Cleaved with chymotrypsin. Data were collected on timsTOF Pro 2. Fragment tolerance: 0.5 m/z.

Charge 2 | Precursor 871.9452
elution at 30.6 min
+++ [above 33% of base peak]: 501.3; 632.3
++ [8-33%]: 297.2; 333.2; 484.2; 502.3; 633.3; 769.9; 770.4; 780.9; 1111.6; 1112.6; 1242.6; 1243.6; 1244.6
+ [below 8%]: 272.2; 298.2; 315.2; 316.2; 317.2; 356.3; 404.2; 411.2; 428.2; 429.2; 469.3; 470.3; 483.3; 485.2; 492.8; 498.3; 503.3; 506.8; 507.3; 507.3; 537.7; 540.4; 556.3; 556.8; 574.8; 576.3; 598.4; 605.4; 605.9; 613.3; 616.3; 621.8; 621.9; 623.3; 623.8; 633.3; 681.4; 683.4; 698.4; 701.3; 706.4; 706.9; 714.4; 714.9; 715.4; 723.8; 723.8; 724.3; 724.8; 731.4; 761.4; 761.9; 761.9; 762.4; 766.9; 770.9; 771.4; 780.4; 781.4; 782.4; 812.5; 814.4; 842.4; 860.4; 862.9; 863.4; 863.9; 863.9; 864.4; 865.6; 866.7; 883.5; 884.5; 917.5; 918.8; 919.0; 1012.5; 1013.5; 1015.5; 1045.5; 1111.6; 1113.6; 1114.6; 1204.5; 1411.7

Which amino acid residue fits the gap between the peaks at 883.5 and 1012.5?
The match is glutamate (E): gap 129.0, residue mass 129.0.

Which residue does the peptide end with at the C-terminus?
The residue is tryptophan (W).

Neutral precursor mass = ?
Taking the proton mass 1.00728 off the m/z and then multiplying by 2 gives 1741.876 Da.

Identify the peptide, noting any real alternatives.
AGVKIAGTNAEVMPAQW
Confidence: 99%

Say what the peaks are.
315.2 = y2-H2O, 333.2 = y2, 356.3 = b4, 404.2 = y3, 469.3 = b5, 470.3 = b5 13C, 484.2 = y4-NH3, 485.2 = y4-NH3 13C, 501.3 = y4, 502.3 = y4 13C, 540.4 = b6, 632.3 = y5, 633.3 = y5 13C, 698.4 = b8, 714.4 = y6-NH3, 731.4 = y6, 769.9 = b16++, 812.5 = b9, 842.4 = y7-H2O, 860.4 = y7, 862.9 = precursor-H2O++, 883.5 = b10, 1012.5 = b11, 1045.5 = y9, 1111.6 = b12, 1242.6 = b13

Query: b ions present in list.
b4, b5, b6, b8, b9, b10, b11, b12, b13 and b16.